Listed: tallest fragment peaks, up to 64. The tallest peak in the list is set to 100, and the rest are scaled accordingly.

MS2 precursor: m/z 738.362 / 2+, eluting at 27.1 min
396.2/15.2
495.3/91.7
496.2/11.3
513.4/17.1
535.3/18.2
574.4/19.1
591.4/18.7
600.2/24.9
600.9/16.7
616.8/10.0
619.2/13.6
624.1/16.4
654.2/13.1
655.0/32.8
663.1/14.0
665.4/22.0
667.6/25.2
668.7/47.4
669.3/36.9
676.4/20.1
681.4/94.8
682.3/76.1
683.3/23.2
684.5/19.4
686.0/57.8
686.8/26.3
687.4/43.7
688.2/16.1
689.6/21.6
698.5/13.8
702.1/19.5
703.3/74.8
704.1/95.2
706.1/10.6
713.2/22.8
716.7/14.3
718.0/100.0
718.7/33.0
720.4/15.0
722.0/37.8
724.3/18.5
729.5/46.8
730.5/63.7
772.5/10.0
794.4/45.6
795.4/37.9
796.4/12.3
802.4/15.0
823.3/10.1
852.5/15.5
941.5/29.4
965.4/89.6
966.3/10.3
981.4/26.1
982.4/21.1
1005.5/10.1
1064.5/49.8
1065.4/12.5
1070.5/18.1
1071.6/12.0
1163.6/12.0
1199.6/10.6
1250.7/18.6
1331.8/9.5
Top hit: IYEEFLGEPGGHK
How sure: confident, 99%
Modifications: none | Monoisotopic mass: 1474.7092 Da | Precursor neutral mass: 1474.709 Da
Fragment matches: 495.3 y5, 496.2 y5 13C, 535.3 b4, 654.2 a5, 681.4 y7, 729.5 precursor-H2O++, 794.4 y8, 852.5 b7, 941.5 y9, 981.4 b8, 1070.5 y10, 1071.6 y10 13C, 1199.6 y11

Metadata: Origin (species): Eubacterium limosum. Experimental condition: strain: ATCC 8486; genome: CP019962.1; material: cells; treatment: gamma-butyrobetaine as growth substrate; dose: 50 mM; medium: defined anaerobic low salt medium. enzyme=trypsin. These spectra were measured on Orbitrap Fusion. Fragment m/z values are accurate only to about 0.5.